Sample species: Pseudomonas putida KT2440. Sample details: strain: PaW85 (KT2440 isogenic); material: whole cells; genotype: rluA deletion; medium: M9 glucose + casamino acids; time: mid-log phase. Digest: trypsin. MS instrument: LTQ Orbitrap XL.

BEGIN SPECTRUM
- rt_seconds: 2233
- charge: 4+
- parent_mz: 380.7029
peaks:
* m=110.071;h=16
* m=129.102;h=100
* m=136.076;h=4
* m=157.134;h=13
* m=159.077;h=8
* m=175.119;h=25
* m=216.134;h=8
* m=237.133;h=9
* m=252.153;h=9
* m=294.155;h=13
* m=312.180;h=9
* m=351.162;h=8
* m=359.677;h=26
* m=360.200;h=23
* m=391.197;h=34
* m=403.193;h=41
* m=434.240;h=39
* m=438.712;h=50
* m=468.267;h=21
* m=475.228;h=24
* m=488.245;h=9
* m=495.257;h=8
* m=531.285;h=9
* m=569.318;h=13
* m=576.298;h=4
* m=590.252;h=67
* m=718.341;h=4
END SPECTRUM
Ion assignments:
y1: 175.119
y3: 360.200
y4: 475.228
y5: 590.252
y6: 718.341
y6^2+: 359.677
y7^2+: 403.193
y8^2+: 438.712
y9^2+: 495.257
b4: 434.240
b5: 531.285
y6-NH3^2+: 351.162
int. AS: 159.077
int. SK: 216.134
immonium Y: 136.076
Potential peptides:
1) AKAYPLASKDDQGR (high, 99%)
Molecular formula: C65H106N20O22; Intensity explained: 58%; Protein: Inosine-5'-monophosphate dehydrogenase (guaB, Q88P22); Protein's organism: Pseudomonas putida; Order taken from the database: A1-Y4, Q12-G13